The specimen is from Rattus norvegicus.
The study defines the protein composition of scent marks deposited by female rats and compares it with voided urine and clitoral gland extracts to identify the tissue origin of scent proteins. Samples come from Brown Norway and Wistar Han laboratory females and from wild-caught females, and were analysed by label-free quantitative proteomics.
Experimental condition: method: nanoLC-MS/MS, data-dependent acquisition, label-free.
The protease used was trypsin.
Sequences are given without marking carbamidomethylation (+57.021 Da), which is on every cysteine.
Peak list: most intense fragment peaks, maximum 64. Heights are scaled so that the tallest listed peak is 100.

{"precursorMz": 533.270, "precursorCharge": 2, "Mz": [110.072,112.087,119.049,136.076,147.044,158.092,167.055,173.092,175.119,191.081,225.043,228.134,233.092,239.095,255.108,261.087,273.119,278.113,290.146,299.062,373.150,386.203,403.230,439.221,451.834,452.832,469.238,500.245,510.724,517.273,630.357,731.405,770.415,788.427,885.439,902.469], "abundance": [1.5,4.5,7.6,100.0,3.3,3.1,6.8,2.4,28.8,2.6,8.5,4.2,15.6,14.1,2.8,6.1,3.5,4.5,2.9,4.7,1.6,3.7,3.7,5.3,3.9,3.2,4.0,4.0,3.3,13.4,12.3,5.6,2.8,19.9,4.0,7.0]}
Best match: YNGTLNLDR (confidence 99%)
Mods: none | Elemental formula: C45H72N14O16 | Calculated mass: 1064.5251 Da | Organism: Rattus norvegicus | Stretches of unproven order: none
Fragment annotation: 175.12 [y1]; 290.15 [y2]; 403.23 [y3]; 517.27 [y4]; 630.36 [y5]; 731.41 [y6]; 788.43 [y7]; 902.47 [y8]; 278.11 [b2]; 158.09 [y1-NH3]; 273.12 [y2-NH3]; 386.20 [y3-NH3]; 500.25 [y4-NH3]; 770.42 [y7-H2O]; 885.44 [y8-NH3]; 261.09 [b2-NH3]; 228.13 [int. LN]; 112.09 [Imm-R-NH3]; 136.08 [Imm-Y]